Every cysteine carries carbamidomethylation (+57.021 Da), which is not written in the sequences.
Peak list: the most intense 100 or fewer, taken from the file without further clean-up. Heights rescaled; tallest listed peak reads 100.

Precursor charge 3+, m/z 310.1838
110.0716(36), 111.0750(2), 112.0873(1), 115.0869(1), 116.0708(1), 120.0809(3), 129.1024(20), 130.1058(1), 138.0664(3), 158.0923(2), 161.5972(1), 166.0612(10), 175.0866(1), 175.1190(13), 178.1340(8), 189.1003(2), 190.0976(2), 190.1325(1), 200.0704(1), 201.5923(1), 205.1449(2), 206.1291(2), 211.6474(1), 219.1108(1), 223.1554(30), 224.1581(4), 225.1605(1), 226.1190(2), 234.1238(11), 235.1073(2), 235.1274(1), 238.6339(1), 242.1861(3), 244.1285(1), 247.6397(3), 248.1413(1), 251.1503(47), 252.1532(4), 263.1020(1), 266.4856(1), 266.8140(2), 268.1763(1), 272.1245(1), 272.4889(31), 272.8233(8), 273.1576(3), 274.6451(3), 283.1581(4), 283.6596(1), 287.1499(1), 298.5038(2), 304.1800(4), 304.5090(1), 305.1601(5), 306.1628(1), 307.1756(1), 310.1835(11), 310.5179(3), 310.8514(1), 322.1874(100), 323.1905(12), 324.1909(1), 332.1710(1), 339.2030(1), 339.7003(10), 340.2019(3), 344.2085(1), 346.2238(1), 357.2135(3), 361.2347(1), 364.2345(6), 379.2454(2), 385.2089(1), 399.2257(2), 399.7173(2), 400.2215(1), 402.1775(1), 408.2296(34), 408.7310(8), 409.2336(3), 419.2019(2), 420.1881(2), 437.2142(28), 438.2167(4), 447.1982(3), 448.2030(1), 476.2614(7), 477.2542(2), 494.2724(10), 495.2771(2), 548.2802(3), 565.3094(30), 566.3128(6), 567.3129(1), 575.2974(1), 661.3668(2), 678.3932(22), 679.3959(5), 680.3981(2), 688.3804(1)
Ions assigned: y1 +R at 175.1190, y2 +F at 322.1874, y2²⁺ at 161.5972, y3 +D at 437.2142, y3²⁺ at 219.1108, y4 +K at 565.3094, y4²⁺ at 283.1581, y5 +L at 678.3932, y5²⁺ at 339.7003, y6²⁺ +H at 408.2296, y6³⁺ at 272.4889, b2 +LH at 251.1503, b3 +L at 364.2345, b5²⁺ +KD at 304.1800, y1-NH3 at 158.0923, y2-NH3 at 305.1601, y3-H2O at 419.2019, y3-NH3 at 420.1881, y4-NH3 at 548.2802, y4-NH3²⁺ at 274.6451, y5-NH3 at 661.3668, y6-H2O²⁺ at 399.2257, y6-NH3²⁺ at 399.7173, b3-H2O at 346.2238, a2 at 223.1554, parent-NH3³⁺ at 304.5090, parent³⁺ at 310.1835, internal DF-CO at 235.1073, internal LK at 242.1861, internal KD at 244.1285, internal DF at 263.1020, internal LKD at 357.2135, internal HLK at 379.2454, internal HLKD at 494.2724, immonium H at 110.0716, immonium R-NH3 at 112.0873, immonium F at 120.0809, immonium H+i at 111.0750, a2+i at 224.1581, a2+2i at 225.1605, b2+i at 252.1532, y6³⁺+i at 272.8233, y6³⁺+2i at 273.1576, y4²⁺+i at 283.6596, y2-NH3+i at 306.1628, parent³⁺+i at 310.5179, parent³⁺+2i at 310.8514, y2+i at 323.1905, y2+2i at 324.1909, y5²⁺+i at 340.2019, y6-NH3²⁺+i at 400.2215, y6²⁺+i at 408.7310, y6²⁺+2i at 409.2336, y3+i at 438.2167, internal HLKD+i at 495.2771, y4+i at 566.3128, y4+2i at 567.3129, y5+i at 679.3959, y5+2i at 680.3981
Ranked matches:
  LHLKDFR: very high
Chemical formula: C43H69N13O10
Precursor error: +0.6 ppm
Matched intensity: 84%
Cleavages seen: 6 of 6
Protein's organism: Homo sapiens
Neutral mass: 927.530 Da
Order not shown by the fragments: none

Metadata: The sample is from Homo sapiens. Enzymatic digestion was performed using trypsin. These are HCD spectra.